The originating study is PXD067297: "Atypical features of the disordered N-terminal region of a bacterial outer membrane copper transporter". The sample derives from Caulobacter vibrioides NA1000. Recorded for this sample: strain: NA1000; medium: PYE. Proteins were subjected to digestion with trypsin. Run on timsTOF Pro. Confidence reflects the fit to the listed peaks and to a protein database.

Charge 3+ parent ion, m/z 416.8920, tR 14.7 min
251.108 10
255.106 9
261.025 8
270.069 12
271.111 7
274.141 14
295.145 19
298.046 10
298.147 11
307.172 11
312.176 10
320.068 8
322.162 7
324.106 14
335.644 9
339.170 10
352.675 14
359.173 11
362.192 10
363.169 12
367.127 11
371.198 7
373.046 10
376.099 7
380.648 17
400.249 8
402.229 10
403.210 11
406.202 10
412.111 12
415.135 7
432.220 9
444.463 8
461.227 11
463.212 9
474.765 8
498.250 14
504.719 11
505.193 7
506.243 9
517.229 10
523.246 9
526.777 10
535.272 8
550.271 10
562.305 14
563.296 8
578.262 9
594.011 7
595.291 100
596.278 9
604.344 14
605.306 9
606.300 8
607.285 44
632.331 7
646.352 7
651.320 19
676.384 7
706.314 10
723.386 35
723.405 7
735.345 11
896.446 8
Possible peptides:
  VPSEIKPGEHR (confidence 0.98)
Elemental formula: C54H89N17O17 | Calculated mass: 1247.6622 Da | Bonds covered: 5 of 10 | From protein: Alanine dehydrogenase (CCNA_03689, A0A0H3CC84) | Protein positions: 5-15 | Taxon: Caulobacter vibrioides | Neutral mass: 1247.654 Da | Residues the ladder does not order: V1-P2, S3-I5, G8-E9, H10-R11
Annotation: y2-NH3 = 295.145, y5++ = 298.147, y2 = 312.176, y6++ = 362.192, y4 = 498.250, y9++ = 526.777, y5-NH3 = 578.262, y5 = 595.291, y6 = 723.386